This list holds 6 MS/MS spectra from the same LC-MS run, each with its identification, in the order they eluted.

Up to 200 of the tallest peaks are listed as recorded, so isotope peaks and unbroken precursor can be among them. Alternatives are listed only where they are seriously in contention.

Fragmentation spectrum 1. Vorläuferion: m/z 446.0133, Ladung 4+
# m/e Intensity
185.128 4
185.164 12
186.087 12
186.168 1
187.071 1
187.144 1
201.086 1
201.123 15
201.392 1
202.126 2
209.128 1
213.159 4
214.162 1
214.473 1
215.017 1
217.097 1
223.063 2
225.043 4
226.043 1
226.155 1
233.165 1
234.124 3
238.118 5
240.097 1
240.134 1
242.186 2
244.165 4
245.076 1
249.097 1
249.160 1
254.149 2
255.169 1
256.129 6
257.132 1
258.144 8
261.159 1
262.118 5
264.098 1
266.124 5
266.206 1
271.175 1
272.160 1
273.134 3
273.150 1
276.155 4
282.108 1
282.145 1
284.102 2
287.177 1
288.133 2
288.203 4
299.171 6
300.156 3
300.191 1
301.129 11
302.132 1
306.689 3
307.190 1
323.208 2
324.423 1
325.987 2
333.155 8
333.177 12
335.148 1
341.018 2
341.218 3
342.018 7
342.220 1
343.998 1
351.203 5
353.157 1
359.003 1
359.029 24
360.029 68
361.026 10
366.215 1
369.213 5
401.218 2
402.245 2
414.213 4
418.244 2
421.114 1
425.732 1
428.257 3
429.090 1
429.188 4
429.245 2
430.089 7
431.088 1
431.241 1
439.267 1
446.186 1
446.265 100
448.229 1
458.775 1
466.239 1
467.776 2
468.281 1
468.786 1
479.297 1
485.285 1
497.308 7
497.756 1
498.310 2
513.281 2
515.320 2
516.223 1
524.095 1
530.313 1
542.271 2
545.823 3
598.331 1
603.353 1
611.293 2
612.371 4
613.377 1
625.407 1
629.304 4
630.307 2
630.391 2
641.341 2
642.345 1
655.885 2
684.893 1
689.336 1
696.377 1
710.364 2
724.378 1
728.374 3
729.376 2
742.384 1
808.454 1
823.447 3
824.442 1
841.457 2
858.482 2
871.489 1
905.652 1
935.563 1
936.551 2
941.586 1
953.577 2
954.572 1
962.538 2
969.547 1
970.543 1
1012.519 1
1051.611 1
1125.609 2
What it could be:
  SLVLYHQSLKPASIKP, 90%
Calculated mass: 1780.0247 Da; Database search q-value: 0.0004; Precursor neutral mass: 1780.024 Da
Fragment ions:
244.17: y2
515.32: y5
612.37: y6
306.69: y6^2+
603.35: y11^2+
201.12: b2
300.19: b3
841.46: b7
226.16: y2-18
497.31: y5-18
249.16: y5-18^2+
1051.61: y10-17
823.45: b7-18
202.13: b2 13C
307.19: y6^2+ 13C
498.31: y5-18 13C
613.38: y6 13C

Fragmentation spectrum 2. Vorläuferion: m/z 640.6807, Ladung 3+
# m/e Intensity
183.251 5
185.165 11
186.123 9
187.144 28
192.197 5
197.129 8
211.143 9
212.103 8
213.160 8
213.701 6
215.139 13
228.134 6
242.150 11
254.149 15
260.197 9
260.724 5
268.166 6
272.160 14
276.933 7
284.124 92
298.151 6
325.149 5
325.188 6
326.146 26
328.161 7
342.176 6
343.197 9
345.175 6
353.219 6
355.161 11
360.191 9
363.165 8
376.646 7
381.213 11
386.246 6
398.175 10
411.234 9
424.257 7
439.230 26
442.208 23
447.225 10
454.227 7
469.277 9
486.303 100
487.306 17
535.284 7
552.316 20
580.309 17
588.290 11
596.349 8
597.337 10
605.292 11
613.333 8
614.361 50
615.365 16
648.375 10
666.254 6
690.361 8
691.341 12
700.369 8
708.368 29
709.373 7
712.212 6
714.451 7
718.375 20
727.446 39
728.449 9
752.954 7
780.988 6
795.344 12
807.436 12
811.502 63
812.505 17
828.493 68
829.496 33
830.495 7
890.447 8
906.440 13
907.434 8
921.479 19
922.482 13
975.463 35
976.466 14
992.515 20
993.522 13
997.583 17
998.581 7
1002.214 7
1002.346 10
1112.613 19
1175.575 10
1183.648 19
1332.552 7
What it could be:
  IPVYSSAMGSVTLQPTLR, 90%
Calculated mass: 1919.0186 Da; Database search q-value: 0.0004; Precursor neutral mass: 1919.020 Da
Fragment ions:
486.30: y4
614.36: y5
727.45: y6
828.49: y7
211.14: b2
718.38: b7
906.44: b9
186.12: y3-18^2+
469.28: y4-17
596.35: y5-18
597.34: y5-17
700.37: b7-18
975.46: b10-18
1175.58: b12-18
325.19: TLQ-18 internal
343.20: TLQ internal
345.18: GSVT internal
360.19: PVY internal
447.23: PVYS internal
605.29: PVYSSA internal
487.31: y4 13C
615.37: y5 13C
728.45: y6 13C
829.50: y7 13C
830.50: y7 13C2
976.47: b10-18 13C

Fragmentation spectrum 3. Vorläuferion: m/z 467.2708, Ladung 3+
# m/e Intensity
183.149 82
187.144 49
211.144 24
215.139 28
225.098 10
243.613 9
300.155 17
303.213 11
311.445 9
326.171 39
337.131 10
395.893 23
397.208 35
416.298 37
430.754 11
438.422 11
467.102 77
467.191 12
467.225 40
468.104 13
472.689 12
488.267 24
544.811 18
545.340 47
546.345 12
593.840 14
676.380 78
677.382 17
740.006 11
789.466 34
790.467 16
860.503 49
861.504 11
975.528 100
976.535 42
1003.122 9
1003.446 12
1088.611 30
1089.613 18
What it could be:
  LTPLDALMELKR, 99%
Calculated mass: 1398.7905 Da; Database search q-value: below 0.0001; Precursor neutral mass: 1398.791 Da
Fragment ions:
303.21: y2
416.30: y3
545.34: y4
676.38: y5
789.47: y6
860.50: y7
430.75: y7^2+
975.53: y8
488.27: y8^2+
1088.61: y9
544.81: y9^2+
395.89: y10^3+
215.14: b2
187.14: a2
183.15: PL-28 internal
211.14: PL internal
300.16: LDA internal
326.17: PLD internal
397.21: PLDA internal
546.35: y4 13C
677.38: y5 13C
790.47: y6 13C
861.50: y7 13C
976.54: y8 13C
1089.61: y9 13C

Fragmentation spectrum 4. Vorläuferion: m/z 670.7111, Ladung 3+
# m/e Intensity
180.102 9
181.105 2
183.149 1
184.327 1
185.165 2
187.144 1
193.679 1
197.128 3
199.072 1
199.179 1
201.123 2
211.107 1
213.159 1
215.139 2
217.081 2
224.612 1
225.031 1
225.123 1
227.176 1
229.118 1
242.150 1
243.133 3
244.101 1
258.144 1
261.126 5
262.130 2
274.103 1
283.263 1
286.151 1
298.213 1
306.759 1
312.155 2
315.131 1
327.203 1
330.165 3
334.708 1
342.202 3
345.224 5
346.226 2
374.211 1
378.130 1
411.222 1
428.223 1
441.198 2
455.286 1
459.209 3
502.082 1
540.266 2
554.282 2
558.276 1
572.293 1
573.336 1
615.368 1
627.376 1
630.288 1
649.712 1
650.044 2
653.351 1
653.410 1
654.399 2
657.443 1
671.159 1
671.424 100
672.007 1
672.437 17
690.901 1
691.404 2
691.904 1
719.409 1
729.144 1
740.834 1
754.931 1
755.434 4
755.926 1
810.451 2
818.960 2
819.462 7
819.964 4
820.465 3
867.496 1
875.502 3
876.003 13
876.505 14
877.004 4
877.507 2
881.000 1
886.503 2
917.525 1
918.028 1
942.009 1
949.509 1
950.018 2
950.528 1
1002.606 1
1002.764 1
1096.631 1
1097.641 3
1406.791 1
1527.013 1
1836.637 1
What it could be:
  LM(ox)IQQQRPIAEILDAVR, 99%
Calculated mass: 2009.1092 Da; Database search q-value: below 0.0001; Precursor neutral mass: 2009.111 Da
Fragment ions:
345.22: y3
573.34: y5
886.50: y8
1096.63: y10
690.90: y12^2+
754.93: y13^2+
818.96: y14^2+
875.50: y15^2+
261.13: b2
374.21: b3
334.71: y6-18^2+
810.45: y14-17^2+
197.13: b2-64
262.13: b2 13C
346.23: y3 13C

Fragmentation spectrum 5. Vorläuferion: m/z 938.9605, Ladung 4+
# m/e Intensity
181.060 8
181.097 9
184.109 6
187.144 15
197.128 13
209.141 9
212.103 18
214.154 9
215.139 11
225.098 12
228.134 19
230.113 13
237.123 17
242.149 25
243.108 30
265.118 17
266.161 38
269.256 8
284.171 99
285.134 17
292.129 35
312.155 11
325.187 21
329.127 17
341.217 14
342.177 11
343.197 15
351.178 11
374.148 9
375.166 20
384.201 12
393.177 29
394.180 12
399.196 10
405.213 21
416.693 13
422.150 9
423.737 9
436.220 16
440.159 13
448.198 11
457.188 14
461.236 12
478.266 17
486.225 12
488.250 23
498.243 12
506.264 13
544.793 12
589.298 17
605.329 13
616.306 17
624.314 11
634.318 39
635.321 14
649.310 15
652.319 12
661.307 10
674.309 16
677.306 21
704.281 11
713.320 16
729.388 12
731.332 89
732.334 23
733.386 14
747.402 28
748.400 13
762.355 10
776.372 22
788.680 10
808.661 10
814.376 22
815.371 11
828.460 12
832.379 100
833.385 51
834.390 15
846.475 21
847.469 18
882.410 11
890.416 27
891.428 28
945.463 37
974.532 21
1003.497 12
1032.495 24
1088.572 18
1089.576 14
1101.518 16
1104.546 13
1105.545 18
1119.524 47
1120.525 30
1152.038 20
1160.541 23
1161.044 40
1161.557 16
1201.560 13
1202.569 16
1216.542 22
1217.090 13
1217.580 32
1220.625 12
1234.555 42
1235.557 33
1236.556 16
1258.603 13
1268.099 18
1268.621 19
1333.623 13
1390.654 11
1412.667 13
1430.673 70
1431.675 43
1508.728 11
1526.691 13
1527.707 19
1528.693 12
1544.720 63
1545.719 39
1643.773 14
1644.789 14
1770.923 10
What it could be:
  IGATYQLVQNMTLGATYFHVNPVDSSLTGSTSDHK, 99%
Calculated mass: 3751.8152 Da; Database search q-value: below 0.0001; Precursor neutral mass: 3751.813 Da
Fragment ions:
284.17: y2
399.20: y3
486.23: y4
674.31: y6
731.33: y7
832.38: y8
416.69: y8^2+
945.46: y9
1032.50: y10
1119.52: y11
1234.56: y12
1333.62: y13
1430.67: y14
1544.72: y15
1643.77: y16
1160.54: y22^2+
1217.09: y23^2+
242.15: b3
343.20: b4
506.26: b5
634.32: b6
747.40: b7
846.48: b8
974.53: b9
1088.57: b10
266.16: y2-18
285.13: y5-18^2+
713.32: y7-18
814.38: y8-18
1101.52: y11-18
1216.54: y12-18
1412.67: y14-18
882.41: y17-17^2+
1152.04: y22-17^2+
1258.60: y24-18^2+
325.19: b4-18
488.25: b5-18
616.31: b6-18
729.39: b7-18
828.46: b8-18
214.15: a3
478.27: a5
184.11: NP-28 internal
187.14: TL-28 internal
197.13: PV internal
212.10: NP internal
215.14: TL internal
228.13: VQ internal
230.11: GAT internal
237.12: TY-28 internal
243.11: QN internal
265.12: TY internal
292.13: YQ internal
312.16: PVD internal
341.22: QLV internal
342.18: VQN internal
351.18: HVN internal
374.15: QNM internal
375.17: TYQ-18 internal
384.20: FHV internal
393.18: TYQ internal
405.21: YQL internal
448.20: YFH internal
498.24: FHVN internal
394.18: TYQ internal 13C
635.32: b6 13C
732.33: y7 13C
748.40: b7 13C
833.39: y8 13C
834.39: y8 13C2
1089.58: b10 13C
1120.53: y11 13C
1161.04: y22^2+ 13C
1235.56: y12 13C
1236.56: y12 13C2
1431.68: y14 13C
1545.72: y15 13C
1644.79: y16 13C

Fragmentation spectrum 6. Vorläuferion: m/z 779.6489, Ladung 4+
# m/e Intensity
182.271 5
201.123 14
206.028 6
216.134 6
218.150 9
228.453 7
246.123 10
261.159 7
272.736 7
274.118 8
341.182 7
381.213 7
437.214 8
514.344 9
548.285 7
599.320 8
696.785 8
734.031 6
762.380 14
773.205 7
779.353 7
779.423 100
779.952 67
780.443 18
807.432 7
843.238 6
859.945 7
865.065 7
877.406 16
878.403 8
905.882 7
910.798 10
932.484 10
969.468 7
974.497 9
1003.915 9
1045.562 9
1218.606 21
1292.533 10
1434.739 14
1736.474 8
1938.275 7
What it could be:
  ISWPDKQNTVDLWVSKDILDYFAYAK, 90%
Calculated mass: 3114.5702 Da; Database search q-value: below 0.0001; Precursor neutral mass: 3114.566 Da
Fragment ions:
218.15: y2
381.21: y3
599.32: y5
762.38: y6
877.41: y7
1218.61: y10
859.95: y14^2+
201.12: b2
969.47: b8
341.18: PDK internal
878.40: y7 13C

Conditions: In terms of species, the sample is from Chlorobaculum tepidum TLS. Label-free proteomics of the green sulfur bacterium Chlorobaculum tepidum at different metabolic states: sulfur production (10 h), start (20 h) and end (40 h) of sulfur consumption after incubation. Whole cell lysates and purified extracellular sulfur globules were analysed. Digestion of the proteins employed trypsin. Tandem mass spectra were obtained by HCD.